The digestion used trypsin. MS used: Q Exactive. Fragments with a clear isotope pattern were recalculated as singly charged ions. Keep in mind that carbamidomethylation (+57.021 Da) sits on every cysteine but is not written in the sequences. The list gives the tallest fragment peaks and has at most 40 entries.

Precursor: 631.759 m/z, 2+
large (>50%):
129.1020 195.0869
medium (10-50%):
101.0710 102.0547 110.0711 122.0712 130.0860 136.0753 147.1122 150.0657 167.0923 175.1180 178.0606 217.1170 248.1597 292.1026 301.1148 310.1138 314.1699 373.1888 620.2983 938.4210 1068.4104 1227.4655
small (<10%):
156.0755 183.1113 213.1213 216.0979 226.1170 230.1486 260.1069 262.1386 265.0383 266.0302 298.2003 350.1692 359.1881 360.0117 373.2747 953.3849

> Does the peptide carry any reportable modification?
None to report.

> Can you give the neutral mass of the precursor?
1261.503 Da. Working: subtract the proton mass 1.00728 from the m/z, then multiply by 2.

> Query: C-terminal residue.
K, that is, lysine.

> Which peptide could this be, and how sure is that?
GHDMSDGWETK (prob. 0.99)

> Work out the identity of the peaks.
147.1122 y1 +K
248.1597 y2 +T
620.2983 y5 +GWE
195.0869 b2 +GH
310.1138 b3 +D
129.1020 y1-H2O
130.0860 y1-NH3
230.1486 y2-H2O
359.1881 y3-H2O
292.1026 b3-H2O
167.0923 a2
102.0547 immonium E
110.0711 immonium H